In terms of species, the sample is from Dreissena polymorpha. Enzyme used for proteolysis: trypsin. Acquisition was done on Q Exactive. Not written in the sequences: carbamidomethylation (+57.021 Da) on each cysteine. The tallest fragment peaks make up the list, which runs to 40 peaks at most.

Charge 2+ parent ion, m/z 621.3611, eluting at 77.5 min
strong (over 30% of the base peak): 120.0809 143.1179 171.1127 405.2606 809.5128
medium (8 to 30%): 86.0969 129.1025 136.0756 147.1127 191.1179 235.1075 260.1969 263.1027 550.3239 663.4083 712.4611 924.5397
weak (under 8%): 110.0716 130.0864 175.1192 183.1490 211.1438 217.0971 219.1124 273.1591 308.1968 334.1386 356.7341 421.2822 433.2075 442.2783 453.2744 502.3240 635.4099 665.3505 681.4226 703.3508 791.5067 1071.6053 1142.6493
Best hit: VAFDPPILELK - 99%
Modified residues: none
Theoretical neutral mass: 1240.7067 Da
Share of listed intensity explained: 91%
Protein's organism: Dreissena polymorpha
Measured neutral mass: 1240.708 Da
Order not fixed by the main ion series: P6-I7, L8-E9
Assignments:
mz,ion
86.0969,L/I immonium
120.0809,F immonium
129.1025,y1-H2O
130.0864,y1-NH3
143.1179,a2
147.1127,y1
171.1127,b2
183.1490,int(PI-CO)
191.1179,int(AF-CO)
211.1438,int(PI)
219.1124,int(AF)
235.1075,int(FD-CO)
260.1969,y2
263.1027,int(FD)
308.1968,int(PPI)
334.1386,int(AFD)
356.7341,y6++
405.2606,y7++
421.2822,int(PPIL)
433.2075,b4
453.2744,int(PILE)
502.3240,y4
550.3239,int(PPILE)
663.4083,int(PPILEL)
712.4611,y6
791.5067,y7-H2O
809.5128,y7
924.5397,y8
1071.6053,y9
1142.6493,y10